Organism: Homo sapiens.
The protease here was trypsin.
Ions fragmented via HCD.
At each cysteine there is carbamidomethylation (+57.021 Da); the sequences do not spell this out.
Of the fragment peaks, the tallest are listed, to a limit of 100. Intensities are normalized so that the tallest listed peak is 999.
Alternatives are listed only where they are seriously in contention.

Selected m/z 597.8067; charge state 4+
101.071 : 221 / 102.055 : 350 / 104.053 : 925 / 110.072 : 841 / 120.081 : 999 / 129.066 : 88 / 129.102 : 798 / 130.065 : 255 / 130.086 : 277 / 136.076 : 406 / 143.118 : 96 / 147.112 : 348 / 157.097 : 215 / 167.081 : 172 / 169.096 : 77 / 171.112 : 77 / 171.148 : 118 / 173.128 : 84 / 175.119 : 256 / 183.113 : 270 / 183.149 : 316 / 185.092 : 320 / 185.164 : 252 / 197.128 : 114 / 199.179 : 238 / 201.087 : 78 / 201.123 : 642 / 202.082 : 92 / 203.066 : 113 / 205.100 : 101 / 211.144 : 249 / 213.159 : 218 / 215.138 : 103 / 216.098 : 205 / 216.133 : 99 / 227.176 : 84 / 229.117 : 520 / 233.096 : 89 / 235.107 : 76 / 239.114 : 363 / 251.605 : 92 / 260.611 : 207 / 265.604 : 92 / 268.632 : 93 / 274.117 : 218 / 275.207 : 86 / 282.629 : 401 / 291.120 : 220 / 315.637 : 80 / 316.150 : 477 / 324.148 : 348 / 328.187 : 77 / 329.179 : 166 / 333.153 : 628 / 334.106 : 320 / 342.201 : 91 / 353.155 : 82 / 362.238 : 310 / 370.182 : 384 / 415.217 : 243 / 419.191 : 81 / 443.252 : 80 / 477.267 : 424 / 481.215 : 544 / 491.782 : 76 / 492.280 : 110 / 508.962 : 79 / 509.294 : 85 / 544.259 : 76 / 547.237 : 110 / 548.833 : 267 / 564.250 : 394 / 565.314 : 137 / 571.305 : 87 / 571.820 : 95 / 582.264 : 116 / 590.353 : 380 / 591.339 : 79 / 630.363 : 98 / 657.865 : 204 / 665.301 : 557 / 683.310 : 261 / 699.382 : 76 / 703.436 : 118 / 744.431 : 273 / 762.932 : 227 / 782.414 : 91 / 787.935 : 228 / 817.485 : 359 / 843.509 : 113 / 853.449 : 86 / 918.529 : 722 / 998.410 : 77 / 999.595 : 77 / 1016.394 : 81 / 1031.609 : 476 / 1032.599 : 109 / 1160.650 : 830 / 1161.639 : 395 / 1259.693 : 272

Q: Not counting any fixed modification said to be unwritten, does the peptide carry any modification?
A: Nope.

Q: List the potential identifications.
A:
#1 HTNQTTMSDLVEITNLIDSKK: 0.99

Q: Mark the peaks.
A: 101.07 [Imm-Q], 102.06 [Imm-E], 104.05 [Imm-M], 110.07 [Imm-H], 129.10 [y1-H2O], 130.09 [y1-NH3], 147.11 [y1], 185.16 [LV-CO internal], 197.13 [IT-H2O internal], 199.18 [LI-CO internal], 201.12 [DL-CO internal], 203.07 [SD internal], 205.10 [TM-CO internal], 213.16 [LV internal], 215.14 [IT internal], 216.10 [TN internal], 216.13 [SK internal], 227.18 [LI internal], 229.12 [DL internal], 233.10 [TM internal], 239.11 [b2], 275.21 [y2], 282.63 [b5-H2O²⁺], 316.15 [SDL internal], 328.19 [DLV internal], 333.15 [b6-H2O²⁺], 334.11 [MSD internal], 342.20 [LVE internal], 353.16 [b3], 362.24 [y3], 415.22 [SDLV internal], 443.25 [VEIT internal], 477.27 [y4], 481.22 [b4], 564.25 [b5-H2O], 571.82 [y10-H2O²⁺], 582.26 [b5], 590.35 [y5], 630.36 [y11²⁺], 665.30 [b6-H2O], 683.31 [b6], 703.44 [y6], 787.94 [y14²⁺], 817.49 [y7], 853.45 [y15²⁺], 918.53 [y8], 998.41 [b9-H2O], 1031.61 [y9], 1160.65 [y10]

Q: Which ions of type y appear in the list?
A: y1, y2, y3, y4, y5, y6, y7, y8, y9, y10, y11, y14 and y15.

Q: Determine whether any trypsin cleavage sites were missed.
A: Cleavage was missed after K20, for a total of 1.